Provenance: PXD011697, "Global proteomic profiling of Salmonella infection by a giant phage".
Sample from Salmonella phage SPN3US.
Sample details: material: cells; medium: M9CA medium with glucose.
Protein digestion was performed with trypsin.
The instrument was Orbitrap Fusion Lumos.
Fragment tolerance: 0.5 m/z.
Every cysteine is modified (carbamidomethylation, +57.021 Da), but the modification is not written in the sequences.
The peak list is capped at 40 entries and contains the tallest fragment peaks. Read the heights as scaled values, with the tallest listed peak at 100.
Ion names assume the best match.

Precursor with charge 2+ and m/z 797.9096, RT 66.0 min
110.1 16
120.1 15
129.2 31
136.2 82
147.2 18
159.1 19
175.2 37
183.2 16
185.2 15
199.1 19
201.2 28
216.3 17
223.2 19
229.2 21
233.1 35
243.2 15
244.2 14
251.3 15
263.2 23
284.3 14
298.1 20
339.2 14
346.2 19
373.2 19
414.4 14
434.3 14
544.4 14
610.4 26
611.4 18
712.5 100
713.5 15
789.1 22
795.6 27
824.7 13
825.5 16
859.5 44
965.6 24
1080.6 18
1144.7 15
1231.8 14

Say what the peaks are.
y1+ = 175.2; y3+ = 373.2; y6+ = 712.5; y7+ = 859.5; y10+ = 1144.7; y11+ = 1231.8; b2+ = 201.2; b2-H2O+ = 183.2; b3-H2O+ = 346.2; precursor-H2O++ = 789.1; immonium Y = 136.2; y6+ isotope = 713.5

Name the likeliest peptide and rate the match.
#1 ISYSDGIM(+15.99)PELVVR (prob. 99%)

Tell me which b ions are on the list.
b2.

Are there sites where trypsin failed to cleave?
No missed cleavages.

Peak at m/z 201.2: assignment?
Identity of m/z 201.2: b2+ - the first 2 residues (IS), charge 1+.